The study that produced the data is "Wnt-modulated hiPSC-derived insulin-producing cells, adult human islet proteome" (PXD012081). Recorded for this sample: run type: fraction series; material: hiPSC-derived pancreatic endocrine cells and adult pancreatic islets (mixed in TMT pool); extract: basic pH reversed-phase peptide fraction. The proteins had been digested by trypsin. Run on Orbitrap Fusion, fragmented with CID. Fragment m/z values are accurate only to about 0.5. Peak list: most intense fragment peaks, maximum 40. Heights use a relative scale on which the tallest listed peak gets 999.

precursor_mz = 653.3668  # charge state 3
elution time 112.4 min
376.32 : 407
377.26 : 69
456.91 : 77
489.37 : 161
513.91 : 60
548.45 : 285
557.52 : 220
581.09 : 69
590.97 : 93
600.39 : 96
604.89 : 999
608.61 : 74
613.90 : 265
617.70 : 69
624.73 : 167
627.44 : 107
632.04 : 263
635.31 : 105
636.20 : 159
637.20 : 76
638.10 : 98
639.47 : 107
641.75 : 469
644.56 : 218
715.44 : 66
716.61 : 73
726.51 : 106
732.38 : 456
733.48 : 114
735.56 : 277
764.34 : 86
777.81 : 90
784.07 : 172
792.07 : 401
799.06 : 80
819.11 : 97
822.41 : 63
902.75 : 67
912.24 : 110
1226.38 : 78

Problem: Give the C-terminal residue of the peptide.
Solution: Lysine (K)

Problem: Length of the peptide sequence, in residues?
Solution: 13 residues.

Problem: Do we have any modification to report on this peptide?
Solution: Affirmative: a TMT 6/10/11-plex tag on the N-terminus and a TMT 6/10/11-plex tag on K13.

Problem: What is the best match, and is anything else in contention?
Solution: (+229.16)-VEDPEINSIQDIK(+229.16), 98%

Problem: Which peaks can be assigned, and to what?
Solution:
mz,ion
376.32,y1
489.37,y2
732.38,y4
912.24,b6
456.91,b6++
513.91,b7++
557.52,b8++
613.90,b9++
735.56,b11++
792.07,b12++
715.44,y4-NH3
548.45,b8-H2O++
604.89,b9-H2O++
726.51,b11-H2O++
377.26,y1 iso1
733.48,y4 iso1